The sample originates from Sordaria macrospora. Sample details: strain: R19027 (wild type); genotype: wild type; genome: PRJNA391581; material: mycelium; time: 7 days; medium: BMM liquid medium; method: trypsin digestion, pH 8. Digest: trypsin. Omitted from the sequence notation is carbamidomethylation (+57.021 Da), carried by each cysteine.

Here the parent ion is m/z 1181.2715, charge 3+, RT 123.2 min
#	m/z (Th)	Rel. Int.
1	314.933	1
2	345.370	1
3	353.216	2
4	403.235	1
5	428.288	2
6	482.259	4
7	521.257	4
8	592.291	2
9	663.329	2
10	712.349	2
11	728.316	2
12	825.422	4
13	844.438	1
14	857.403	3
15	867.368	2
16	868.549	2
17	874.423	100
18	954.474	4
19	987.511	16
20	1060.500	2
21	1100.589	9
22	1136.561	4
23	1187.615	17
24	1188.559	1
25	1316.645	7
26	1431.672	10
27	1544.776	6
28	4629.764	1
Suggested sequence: [Gln->pyro-Glu]-QKIETELETVCKDVLEVLDESLIPNAATGESK
Probability: 90%
Also possible: none in contention
PTMs: cyclisation to pyroglutamate on the N-terminus; Elemental formula: C152H253N37O57S; Error: +4.8 ppm; Backbone bonds with an ion: 14 of 31; Protein match: 14-3-3 domain-containing protein (SMACR_04577, A0A8S9A2I6); Position in protein: 67-98; Precursor neutral mass: 3540.793 Da
Peak annotations: 874.423 = y9, 1187.615 = y12, 987.511 = y10, 1431.672 = y14, 1100.589 = y11, 1544.776 = y15, 521.257 = y5, 825.422 = b7, 482.259 = b4, 954.474 = b8, 857.403 = y9-17, 353.216 = b3, 592.291 = y6, 663.329 = y7, 712.349 = b6